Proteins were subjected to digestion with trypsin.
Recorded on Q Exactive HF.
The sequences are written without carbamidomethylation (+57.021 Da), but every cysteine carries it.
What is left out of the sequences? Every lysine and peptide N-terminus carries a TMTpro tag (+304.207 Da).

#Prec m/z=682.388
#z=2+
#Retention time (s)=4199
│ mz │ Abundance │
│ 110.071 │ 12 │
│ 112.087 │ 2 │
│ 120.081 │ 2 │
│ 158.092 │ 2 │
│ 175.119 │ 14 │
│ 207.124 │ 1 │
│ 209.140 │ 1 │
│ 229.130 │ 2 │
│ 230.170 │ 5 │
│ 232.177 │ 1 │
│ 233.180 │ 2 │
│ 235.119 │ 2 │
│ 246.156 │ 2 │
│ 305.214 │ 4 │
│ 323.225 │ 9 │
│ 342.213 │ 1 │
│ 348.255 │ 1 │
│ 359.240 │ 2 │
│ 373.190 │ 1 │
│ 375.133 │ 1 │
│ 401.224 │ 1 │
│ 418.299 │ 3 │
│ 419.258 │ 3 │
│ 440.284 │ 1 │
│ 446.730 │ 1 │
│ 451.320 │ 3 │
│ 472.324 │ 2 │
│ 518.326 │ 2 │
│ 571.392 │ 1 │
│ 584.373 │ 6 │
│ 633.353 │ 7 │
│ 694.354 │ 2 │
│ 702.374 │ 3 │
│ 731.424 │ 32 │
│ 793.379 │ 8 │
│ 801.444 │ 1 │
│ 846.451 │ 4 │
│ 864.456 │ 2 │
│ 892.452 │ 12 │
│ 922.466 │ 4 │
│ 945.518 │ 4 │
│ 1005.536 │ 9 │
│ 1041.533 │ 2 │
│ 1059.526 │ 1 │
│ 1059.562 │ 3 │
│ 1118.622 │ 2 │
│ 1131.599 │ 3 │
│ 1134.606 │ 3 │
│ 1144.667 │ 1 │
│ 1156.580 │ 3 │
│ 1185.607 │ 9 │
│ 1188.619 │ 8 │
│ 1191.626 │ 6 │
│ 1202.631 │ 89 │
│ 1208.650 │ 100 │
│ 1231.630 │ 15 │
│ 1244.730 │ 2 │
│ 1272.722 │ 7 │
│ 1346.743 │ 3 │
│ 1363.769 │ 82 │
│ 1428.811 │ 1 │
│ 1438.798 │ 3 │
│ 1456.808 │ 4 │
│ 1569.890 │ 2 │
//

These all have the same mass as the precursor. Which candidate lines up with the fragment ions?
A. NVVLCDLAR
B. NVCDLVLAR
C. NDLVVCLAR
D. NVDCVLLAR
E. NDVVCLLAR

Candidate D: NVDCVLLAR. The number of matched b and y ions is 9 for A, 11 for B, 7 for C, 15 for D and 11 for E.

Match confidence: almost certain
Annotated peaks: 175.119 y1+, 246.156 y2+, 359.240 y3+, 472.324 y4+, 571.392 y5+, 731.424 y6+, 846.451 y7+, 945.518 y8+, 419.258 b1+, 518.326 b2+, 633.353 b3+, 793.379 b4+, 892.452 b5+, 1005.536 b6+, 1118.622 b7+, 158.092 y1-NH3+, 229.130 y2-NH3+, 342.213 y3-NH3+, 864.456 a5+, 1363.769 parent+, 373.190 int(CVL), 375.133 int(VDC), 112.087 immonium R-NH3, 305.214 cleaved tag